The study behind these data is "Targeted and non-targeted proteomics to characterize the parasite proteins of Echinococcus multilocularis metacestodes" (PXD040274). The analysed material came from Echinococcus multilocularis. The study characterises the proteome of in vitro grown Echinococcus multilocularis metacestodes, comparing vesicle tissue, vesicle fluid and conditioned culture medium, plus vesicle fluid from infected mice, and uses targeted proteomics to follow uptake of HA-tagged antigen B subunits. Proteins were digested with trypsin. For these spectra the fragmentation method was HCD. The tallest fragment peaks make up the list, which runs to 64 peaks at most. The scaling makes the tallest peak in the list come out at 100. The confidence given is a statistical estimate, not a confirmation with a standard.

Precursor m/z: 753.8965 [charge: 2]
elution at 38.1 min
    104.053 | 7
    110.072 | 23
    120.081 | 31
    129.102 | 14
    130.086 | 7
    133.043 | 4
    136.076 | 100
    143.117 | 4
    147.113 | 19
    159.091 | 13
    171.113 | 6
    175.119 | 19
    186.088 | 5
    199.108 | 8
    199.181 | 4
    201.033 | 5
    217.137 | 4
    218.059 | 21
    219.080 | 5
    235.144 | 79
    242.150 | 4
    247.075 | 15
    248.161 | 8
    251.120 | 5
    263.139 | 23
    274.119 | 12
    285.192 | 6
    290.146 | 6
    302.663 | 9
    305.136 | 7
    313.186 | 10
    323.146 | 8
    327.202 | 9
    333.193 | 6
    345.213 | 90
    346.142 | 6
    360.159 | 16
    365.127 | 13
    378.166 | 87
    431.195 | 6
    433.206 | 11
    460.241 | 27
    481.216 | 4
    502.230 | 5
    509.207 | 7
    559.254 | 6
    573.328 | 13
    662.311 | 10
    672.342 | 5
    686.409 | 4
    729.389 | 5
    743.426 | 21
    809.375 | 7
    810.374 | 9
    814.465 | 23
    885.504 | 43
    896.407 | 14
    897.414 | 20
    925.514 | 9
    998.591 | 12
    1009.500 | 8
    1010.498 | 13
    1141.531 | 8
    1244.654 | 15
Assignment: YVDMIAAGIIDPTK 99%
Modified residues: none
Elemental formula: C68H111N15O21S
Calculated monoisotopic mass: 1505.7800 Da
Share of listed intensity explained: 67%
Bonds covered: 12 of 13
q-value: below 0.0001
Protein: Heat shock protein 60 (EmuJ_001190900, A0A068XUP7)
Position in protein: 506-519
Organism: Echinococcus multilocularis
Observed mass: 1505.778 Da
Residues the ladder does not order: Y1-V2
Assignments:
mz,ion
136.076,immonium Y
345.213,y3
378.166,b3
235.144,a2
885.504,y9
460.241,y4
814.465,y8
263.139,b2
743.426,y7
147.113,y1
360.159,b3-H2O
1244.654,y12
247.075,DM internal
129.102,y1-H2O
573.328,y5
998.591,y10
313.186,IAAG internal
327.202,y3-H2O
199.108,PT internal
248.161,y2
509.207,b4
104.053,immonium M
130.086,y1-NH3
431.195,DMIA internal
346.142,VDM internal
171.113,GI internal
219.080,DM-CO internal
686.409,y6
143.117,GI-CO internal
242.150,AGI internal